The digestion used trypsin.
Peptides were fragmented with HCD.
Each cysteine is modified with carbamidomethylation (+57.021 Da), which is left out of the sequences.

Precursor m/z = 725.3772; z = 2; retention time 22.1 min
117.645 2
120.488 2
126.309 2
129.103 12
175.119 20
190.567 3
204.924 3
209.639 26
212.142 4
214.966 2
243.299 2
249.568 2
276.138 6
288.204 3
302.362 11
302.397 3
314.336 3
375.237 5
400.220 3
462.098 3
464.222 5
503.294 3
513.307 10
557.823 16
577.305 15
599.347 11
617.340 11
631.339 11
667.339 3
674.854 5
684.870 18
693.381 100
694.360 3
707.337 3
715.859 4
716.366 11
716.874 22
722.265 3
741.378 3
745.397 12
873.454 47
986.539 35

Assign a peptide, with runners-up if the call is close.
TSM[+15.9949]KIQQNQSIR
ID confidence: 99%

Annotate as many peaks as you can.
mz,ion
175.119,y1
276.138,internal M[+15.9949]K
288.204,y2
375.237,y3
400.220,b4-CH4SO
464.222,b4
503.294,y4
513.307,b5-CH4SO
557.823,y9++
577.305,b5
617.340,y5
631.339,y10++
674.854,y11++
693.381,p-CH4SO++
716.366,p-H2O++
716.874,p-NH3++
745.397,y6
873.454,y7
986.539,y8

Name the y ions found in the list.
y1, y2, y3, y4, y5, y6, y7, y8, y9, y10 and y11.

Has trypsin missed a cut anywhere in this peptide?
1, C-terminal to K4.